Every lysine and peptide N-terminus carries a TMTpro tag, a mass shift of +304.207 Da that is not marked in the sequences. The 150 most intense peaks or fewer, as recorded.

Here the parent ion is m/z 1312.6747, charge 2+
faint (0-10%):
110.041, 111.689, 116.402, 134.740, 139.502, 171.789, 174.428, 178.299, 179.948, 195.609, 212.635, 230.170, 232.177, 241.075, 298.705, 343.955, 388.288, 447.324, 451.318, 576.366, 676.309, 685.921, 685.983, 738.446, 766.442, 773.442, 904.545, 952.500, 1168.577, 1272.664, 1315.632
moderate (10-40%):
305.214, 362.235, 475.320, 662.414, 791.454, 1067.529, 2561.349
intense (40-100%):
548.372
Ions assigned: y1 451.318, y2 548.372, y3 662.414, y4 791.454, y5 904.545, b1 362.235, b2 475.320, b3 576.366, b4 766.442, b6 952.500, b7 1067.529, b8 1168.577, y4-H2O 773.442, a2 447.324, a4 738.446, intact tag 305.214
Shortlist:
  GITW(+3.99)GEDTLM(+15.99)EYLENPK, probability 90%
Modified residues: oxidation to kynurenine on W4 and oxidation on M10; Elemental formula: C104[13C]14H184N22[15N]4O38S; Monoisotopic mass: 2623.3337 Da; Precursor mass error: +0.4 ppm; Matched intensity: 67%; Backbone bonds with an ion: 12 of 16; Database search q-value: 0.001; Protein: Cytochrome c, somatic (Cycs, P62897); Observed mass: 2623.335 Da

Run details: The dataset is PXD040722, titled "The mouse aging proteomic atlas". The analysed material came from Mus musculus. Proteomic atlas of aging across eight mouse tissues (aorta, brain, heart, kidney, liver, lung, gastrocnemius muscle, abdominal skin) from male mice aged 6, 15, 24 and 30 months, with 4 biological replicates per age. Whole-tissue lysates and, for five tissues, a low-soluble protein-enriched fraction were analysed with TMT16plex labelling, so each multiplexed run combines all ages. Sample conditions: strain: C57BL/6J; genotype: wild type; mixed in run: ages 6, 15, 24 and 30 months. The digesting enzyme was trypsin. Instrument of acquisition: Orbitrap Fusion Lumos.